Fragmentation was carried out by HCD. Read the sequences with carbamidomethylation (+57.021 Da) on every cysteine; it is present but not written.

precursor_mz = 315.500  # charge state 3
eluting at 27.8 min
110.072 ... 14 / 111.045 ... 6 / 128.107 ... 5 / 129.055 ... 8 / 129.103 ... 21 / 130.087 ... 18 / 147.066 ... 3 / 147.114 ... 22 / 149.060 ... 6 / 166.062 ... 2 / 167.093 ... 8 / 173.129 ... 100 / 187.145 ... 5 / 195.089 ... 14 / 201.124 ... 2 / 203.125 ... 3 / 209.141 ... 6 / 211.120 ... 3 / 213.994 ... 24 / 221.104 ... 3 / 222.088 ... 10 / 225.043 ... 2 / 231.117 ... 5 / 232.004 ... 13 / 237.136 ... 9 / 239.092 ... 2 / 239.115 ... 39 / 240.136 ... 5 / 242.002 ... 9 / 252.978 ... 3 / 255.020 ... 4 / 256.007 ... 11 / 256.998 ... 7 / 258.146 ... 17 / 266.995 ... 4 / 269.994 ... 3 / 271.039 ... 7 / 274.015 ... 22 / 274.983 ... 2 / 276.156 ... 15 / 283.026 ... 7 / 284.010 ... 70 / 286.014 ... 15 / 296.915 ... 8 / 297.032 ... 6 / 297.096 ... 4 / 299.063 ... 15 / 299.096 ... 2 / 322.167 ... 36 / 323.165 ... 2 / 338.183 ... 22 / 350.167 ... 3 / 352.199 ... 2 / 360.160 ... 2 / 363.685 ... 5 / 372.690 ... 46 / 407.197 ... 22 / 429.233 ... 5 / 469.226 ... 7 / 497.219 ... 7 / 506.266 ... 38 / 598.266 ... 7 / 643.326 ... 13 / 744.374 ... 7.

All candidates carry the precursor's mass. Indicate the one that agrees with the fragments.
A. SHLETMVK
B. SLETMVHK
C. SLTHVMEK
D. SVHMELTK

C, sequence SLTHVMEK. b and y ions matched to peaks: 4 for A, 5 for B, 10 for C and 2 for D.

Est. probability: 99%
Ion assignments:
immonium H 110.07
y1-18 129.10
y1-17 130.09
y1 147.11
a2 173.13
b2 201.12
int(HV-28) 209.14
int(TH-28) 211.12
int(TH-18) 221.10
int(VM) 231.12
int(HV) 237.14
int(TH) 239.12
y2-18 258.15
y2 276.16
y5^2 322.17
int(THV) 338.18
int(LTH) 352.20
int(VME) 360.16
y6-18^2 363.69
y6^2 372.69
y3 407.20
y7^2 429.23
int(THVM) 469.23
int(HVME) 497.22
y4 506.27
y5 643.33
y6 744.37